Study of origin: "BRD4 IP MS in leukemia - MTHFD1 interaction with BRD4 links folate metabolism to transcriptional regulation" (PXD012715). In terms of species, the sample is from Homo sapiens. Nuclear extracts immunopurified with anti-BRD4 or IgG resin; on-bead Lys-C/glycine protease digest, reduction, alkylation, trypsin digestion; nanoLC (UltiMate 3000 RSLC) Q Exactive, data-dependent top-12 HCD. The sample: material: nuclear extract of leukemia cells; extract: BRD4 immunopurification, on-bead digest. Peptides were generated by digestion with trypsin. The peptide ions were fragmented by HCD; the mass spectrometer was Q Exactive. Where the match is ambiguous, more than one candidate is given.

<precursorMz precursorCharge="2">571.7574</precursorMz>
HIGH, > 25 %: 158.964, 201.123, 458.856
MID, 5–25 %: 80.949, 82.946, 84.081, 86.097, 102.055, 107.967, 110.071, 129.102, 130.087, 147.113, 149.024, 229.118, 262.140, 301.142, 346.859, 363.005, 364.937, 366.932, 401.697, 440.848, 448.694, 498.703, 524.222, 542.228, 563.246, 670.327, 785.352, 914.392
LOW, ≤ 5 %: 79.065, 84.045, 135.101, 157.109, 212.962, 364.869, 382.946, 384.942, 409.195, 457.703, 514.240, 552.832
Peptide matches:
1. DLEDHRDDK (prob. 99%)
Molecular formula: C45H71N15O20; Monoisotopic mass: 1141.5000 Da; Mass error: +0.2 ppm; Cleavages seen: 6 of 8; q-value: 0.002; Organism: Homo sapiens; Neutral mass: 1141.500 Da
Labelled peaks:
201.123 a2
670.327 y5
84.081 imm. K-NH3
129.102 y1-H2O
229.118 b2
262.140 y2
147.113 y1
914.392 y7
110.071 imm. H
86.097 imm. L/I
130.087 y1-NH3
448.694 y7-H2O 2+
785.352 y6
524.222 int(DHRD)
102.055 imm. E
498.703 b8 2+
563.246 p-NH3 2+
84.045 imm. E-H2O
514.240 y8 2+
409.195 int(DHR)
457.703 y7 2+